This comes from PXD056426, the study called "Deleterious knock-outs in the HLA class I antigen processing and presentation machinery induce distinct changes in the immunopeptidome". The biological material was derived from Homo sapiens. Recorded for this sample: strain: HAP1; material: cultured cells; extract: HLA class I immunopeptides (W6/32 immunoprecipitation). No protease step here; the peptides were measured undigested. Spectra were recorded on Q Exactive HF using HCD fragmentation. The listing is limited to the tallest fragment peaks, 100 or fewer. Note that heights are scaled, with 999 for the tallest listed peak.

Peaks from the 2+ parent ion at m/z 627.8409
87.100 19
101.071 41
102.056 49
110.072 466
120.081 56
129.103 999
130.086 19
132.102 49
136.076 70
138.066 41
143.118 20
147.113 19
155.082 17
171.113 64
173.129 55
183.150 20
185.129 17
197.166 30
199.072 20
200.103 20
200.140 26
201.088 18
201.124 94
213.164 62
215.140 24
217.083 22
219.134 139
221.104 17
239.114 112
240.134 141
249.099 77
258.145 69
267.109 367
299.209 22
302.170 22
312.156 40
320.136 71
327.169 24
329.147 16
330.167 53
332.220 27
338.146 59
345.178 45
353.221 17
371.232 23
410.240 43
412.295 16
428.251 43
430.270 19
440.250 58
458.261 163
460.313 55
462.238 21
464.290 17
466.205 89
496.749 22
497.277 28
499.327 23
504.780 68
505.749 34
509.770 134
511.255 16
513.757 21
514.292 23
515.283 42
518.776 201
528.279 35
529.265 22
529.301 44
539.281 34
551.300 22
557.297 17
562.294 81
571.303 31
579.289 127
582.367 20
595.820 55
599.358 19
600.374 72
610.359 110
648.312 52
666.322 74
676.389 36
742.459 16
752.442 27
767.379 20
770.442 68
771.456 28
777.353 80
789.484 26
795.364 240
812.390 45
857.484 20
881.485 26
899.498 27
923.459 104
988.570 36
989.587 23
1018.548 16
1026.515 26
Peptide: HEAQLSEKISL
Reliability: near certain
Chemical formula: C54H91N15O19
Precursor error: +4.5 ppm
Cleavages seen: 9 of 10
Protein: Nuclear pore complex protein Nup155 (NUP155, O75694)
Position in protein: 768-778
Species: Homo sapiens
Measured neutral mass: 1253.667 Da
Peak annotations: 101.071 = immonium Q | 102.056 = immonium E | 110.072 = immonium H | 132.102 = y1+ | 199.072 = int(SE-H2O) | 200.103 = int(AQ) | 201.088 = int(EA) | 201.124 = y2-H2O+ | 217.083 = int(SE) | 219.134 = y2+ | 239.114 = a2+ | 240.134 = int(EK-H2O) | 249.099 = b2-H2O+ | 258.145 = int(EK) | 267.109 = b2+ | 312.156 = int(LSE-H2O) | 320.136 = b3-H2O+ | 327.169 = int(SEK-H2O) | 329.147 = int(EAQ) | 330.167 = int(LSE) | 332.220 = y3+ | 338.146 = b3+ | 345.178 = int(SEK) | 353.221 = int(EKI-H2O) | 371.232 = int(EKI) | 458.261 = int(LSEK) | 460.313 = y4+ | 462.238 = b8++ | 466.205 = b4+ | 509.770 = b9-H2O++ | 518.776 = b9++ | 562.294 = b10++ | 579.289 = b5+ | 648.312 = b6-H2O+ | 666.322 = b6+ | 676.389 = y6+ | 771.456 = y7-H2O+ | 777.353 = b7-H2O+ | 795.364 = b7+ | 923.459 = b8+ | 988.570 = y9+